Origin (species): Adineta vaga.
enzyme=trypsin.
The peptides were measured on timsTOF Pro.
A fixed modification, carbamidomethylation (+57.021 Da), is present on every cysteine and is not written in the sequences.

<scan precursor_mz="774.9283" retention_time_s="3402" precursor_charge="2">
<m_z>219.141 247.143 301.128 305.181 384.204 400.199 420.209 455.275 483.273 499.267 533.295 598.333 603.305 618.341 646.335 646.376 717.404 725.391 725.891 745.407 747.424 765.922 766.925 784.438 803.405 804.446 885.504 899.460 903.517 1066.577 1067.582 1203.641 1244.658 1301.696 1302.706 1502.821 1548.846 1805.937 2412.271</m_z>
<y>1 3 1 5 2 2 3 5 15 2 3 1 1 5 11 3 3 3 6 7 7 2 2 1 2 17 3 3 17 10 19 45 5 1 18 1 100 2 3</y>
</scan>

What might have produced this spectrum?
#1 VFVHYVGTLLDGTK - high, 99%

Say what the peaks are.
1548.846  parent
1203.641  y11
1302.706  y12
903.517  y9
804.446  y8
483.273  b4
646.335  b5
1066.577  y10
747.424  y7
745.407  b6
725.891  y13^2+ M+1
305.181  y3
618.341  a5
455.275  a4
1244.658  b11
533.295  y5
725.391  y13^2+
646.376  y6
420.209  y4
885.504  y9-H2O
717.404  a6
247.143  b2
384.204  int. FVH
765.922  parent-H2O^2+
400.199  int. VHY
499.267  int. VHYV
1301.696  b12
301.128  int. HY